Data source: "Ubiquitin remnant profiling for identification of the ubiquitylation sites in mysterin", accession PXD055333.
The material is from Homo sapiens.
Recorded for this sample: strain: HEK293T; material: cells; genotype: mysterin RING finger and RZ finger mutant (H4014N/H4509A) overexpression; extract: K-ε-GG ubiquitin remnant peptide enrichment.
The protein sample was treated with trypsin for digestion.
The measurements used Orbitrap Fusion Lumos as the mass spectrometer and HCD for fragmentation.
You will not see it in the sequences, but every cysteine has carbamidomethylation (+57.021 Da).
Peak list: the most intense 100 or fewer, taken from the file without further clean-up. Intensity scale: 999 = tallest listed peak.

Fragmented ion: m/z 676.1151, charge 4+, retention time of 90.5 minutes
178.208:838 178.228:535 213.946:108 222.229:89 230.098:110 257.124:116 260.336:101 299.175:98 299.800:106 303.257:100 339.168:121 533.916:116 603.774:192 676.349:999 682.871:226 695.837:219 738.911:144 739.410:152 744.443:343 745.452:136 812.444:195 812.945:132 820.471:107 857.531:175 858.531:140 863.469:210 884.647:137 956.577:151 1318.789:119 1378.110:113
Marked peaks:
m/z 603.774: y10^2
m/z 695.837: y12^2 +AL
m/z 744.443: b6
m/z 857.531: b7 +L
m/z 956.577: b8 +V
m/z 745.452: b6+i
m/z 858.531: b7+i
Candidate: NLKFQLLVQQVALGTMMHCQTLK
ID confidence: 60%